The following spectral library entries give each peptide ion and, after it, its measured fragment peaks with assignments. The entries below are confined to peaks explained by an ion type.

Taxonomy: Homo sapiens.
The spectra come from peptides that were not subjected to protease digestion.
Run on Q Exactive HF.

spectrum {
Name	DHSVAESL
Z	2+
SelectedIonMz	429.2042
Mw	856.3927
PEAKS
86.10 : 999 [L/I immonium]
132.10 : 619 [y1]
219.13 : 480 [y2]
253.09 : 285 [b2]
60.05 : 266 [S immonium]
421.18 : 193 [b4-H2O]
340.13 : 176 [b3]
510.23 : 164 [b5]
439.19 : 150 [b4]
72.08 : 127 [V immonium]
322.12 : 122 [b3-H2O]
201.12 : 105 [y2-H2O]
102.06 : 104 [E immonium]
639.28 : 79 [b6]
110.07 : 77 [H immonium]
84.04 : 56 [E-H2O immonium]
}
Assignment confidence: 0.99

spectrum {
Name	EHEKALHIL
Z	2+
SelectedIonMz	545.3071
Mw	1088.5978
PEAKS
86.10 : 999 [L/I immonium]
84.08 : 603 [K-NH3 immonium]
249.10 : 389 [b2-H2O]
110.07 : 364 [H immonium]
267.11 : 207 [b2]
827.41 : 166 [b7-H2O]
378.14 : 118 [b3-H2O]
245.19 : 109 [y2]
450.28 : 99 [internal-KALH]
84.05 : 93 [E-H2O immonium]
382.25 : 72 [y3]
396.15 : 72 [b3]
694.46 : 69 [y6]
845.43 : 69 [b7]
577.27 : 67 [b5-H2O]
322.19 : 67 [internal-ALH]
132.10 : 54 [y1]
817.43 : 53 [a7]
414.21 : 53 [b7-H2O++]
102.06 : 48 [a1]
239.11 : 48 [a2]
423.22 : 40 [b7++]
364.23 : 37 [y3-H2O]
}
Assignment confidence: 0.99

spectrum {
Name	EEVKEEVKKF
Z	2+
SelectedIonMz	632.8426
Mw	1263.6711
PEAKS
1264.68 : 999 [precursor]
1099.60 : 291 [b9]
1006.60 : 149 [y8]
1081.59 : 149 [b9-H2O]
294.18 : 131 [y2]
907.52 : 87 [y7]
259.09 : 79 [b2]
843.41 : 73 [b7]
422.28 : 56 [y3]
825.40 : 49 [b7-H2O]
231.10 : 47 [a2]
971.51 : 39 [b8]
358.16 : 37 [b3]
726.33 : 34 [b6-H2O]
953.49 : 34 [b8-H2O]
779.43 : 34 [y6]
120.08 : 34 [F immonium]
241.08 : 33 [b2-H2O]
597.29 : 31 [b5-H2O]
166.09 : 24 [y1]
486.25 : 23 [b4]
744.34 : 22 [b6]
277.16 : 20 [y2-NH3]
102.06 : 19 [a1]
468.25 : 18 [b4-H2O]
}
Assignment confidence: 0.99

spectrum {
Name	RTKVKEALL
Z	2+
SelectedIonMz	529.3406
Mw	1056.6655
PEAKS
84.08 : 999 [K-NH3 immonium]
86.10 : 636 [L/I immonium]
1057.68 : 432 [precursor]
926.58 : 384 [b8]
813.50 : 327 [b7]
742.46 : 240 [b6]
613.42 : 217 [b5]
898.58 : 215 [a8]
84.04 : 131 [E-H2O immonium]
245.19 : 118 [y2]
102.06 : 87 [E immonium]
132.10 : 86 [y1]
485.32 : 79 [b4]
785.50 : 58 [a7]
457.33 : 58 [a4]
386.25 : 40 [b3]
573.36 : 36 [y5]
442.26 : 32 [internal-KEAL]
362.73 : 32 [b6-H2O++]
454.79 : 31 [b8-H2O++]
}
Assignment confidence: 0.99

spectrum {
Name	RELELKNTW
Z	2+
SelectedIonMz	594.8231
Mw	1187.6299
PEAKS
1188.64 : 999 [precursor]
769.46 : 246 [b6]
883.50 : 192 [b7]
984.55 : 173 [b8]
641.36 : 131 [b5]
306.15 : 85 [y2]
528.28 : 75 [b4]
86.10 : 73 [L/I immonium]
956.55 : 72 [a8]
585.82 : 71 [precursor-H2O++]
84.08 : 69 [K-NH3 immonium]
205.10 : 48 [y1]
433.74 : 47 [b7-NH3++]
433.25 : 40 [b7-H2O++]
159.09 : 39 [W immonium]
87.06 : 21 [N immonium]
548.29 : 20 [y4]
84.05 : 18 [E-H2O immonium]
613.37 : 15 [a5]
402.18 : 15 [y3-H2O]
403.16 : 15 [y3-NH3]
102.06 : 13 [E immonium]
866.48 : 13 [b7-NH3]
399.24 : 12 [b3]
865.50 : 12 [b7-H2O]
661.37 : 12 [y5]
420.19 : 12 [y3]
752.44 : 11 [b6-NH3]
}
Assignment confidence: 0.99